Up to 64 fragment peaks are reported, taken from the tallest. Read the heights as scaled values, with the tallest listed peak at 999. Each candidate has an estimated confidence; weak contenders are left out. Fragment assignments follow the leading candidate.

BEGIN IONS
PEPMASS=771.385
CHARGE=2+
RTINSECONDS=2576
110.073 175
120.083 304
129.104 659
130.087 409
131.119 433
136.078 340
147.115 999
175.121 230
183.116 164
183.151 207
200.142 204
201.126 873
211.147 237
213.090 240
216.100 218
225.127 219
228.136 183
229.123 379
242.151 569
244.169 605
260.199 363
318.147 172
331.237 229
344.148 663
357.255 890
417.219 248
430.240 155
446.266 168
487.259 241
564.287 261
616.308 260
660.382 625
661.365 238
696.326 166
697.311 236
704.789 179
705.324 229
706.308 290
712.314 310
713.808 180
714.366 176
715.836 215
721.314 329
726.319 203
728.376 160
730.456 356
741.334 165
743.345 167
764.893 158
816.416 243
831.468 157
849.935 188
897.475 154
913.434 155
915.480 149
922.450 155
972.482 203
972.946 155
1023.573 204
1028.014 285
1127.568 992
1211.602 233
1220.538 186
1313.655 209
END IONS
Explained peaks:
147.115 → y1 +K
430.240 → y4 +PDA
487.259 → y5 +G
616.308 → y6 +E
816.416 → y8 +SI
915.480 → y9 +V
1127.568 → y11 +PD
564.287 → y11²⁺
1313.655 → y13 +DA
229.123 → b2 +DI
344.148 → b3 +D
129.104 → y1-H2O
130.087 → y1-NH3
200.142 → y2-H2O
897.475 → y9-H2O
201.126 → a2
Peptide matches:
* DIDAPDVSIEGPDAK 99%
Mods: none | Formula: C65H104N16O27 | Theoretical neutral mass: 1540.7257 Da | Specificity: one end was not made by the enzyme | Residues whose order the peaks leave open: D1-I2, P5-D6, S8-I9, P12-A14

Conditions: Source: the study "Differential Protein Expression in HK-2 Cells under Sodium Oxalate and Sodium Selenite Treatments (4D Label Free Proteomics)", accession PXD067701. The sample was sourced from Homo sapiens. Proteolytic enzyme: trypsin. Instrument: Q Exactive; fragmentation: HCD.